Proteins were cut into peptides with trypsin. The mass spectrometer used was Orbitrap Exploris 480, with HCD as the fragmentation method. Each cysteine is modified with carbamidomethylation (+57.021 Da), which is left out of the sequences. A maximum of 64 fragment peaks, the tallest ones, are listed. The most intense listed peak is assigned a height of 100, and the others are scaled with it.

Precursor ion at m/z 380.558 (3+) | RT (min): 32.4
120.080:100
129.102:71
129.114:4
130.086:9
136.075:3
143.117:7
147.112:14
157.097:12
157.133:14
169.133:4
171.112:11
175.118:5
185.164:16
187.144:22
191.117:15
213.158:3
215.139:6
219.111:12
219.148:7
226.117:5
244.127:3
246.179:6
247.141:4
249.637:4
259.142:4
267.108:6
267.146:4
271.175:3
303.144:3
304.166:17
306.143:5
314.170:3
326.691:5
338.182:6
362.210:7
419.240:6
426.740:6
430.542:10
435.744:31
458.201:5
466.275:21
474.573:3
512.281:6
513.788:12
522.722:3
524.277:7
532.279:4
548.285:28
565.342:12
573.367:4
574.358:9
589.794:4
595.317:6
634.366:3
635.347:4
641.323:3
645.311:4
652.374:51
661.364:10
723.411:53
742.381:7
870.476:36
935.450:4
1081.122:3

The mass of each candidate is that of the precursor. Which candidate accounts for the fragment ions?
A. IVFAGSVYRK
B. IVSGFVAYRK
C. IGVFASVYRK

C = IGVFASVYRK. A count of matched b and y ions gives 7 for A, 4 for B and 11 for C.

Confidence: firm
Assigned peaks:
| m/z | ion |
|---|---|
| 120.080 | imm F |
| 129.102 | y1-H2O |
| 129.114 | imm R |
| 130.086 | y1-NH3 |
| 136.075 | imm Y |
| 143.117 | a2 |
| 147.112 | y1 |
| 157.097 | internal GV |
| 171.112 | b2 |
| 191.117 | internal FA-CO |
| 219.111 | internal FA |
| 219.148 | internal VF-CO |
| 247.141 | internal VF |
| 304.166 | internal GVF |
| 306.143 | internal FAS |
| 326.691 | y5++ |
| 362.210 | y6++ |
| 419.240 | internal VYR |
| 426.740 | y7-H2O++ |
| 435.744 | y7++ |
| 466.275 | y3 |
| 513.788 | y9++ |
| 565.342 | y4 |
| 634.366 | y5-H2O |
| 635.347 | y5-NH3 |
| 652.374 | y5 |
| 723.411 | y6 |
| 870.476 | y7 |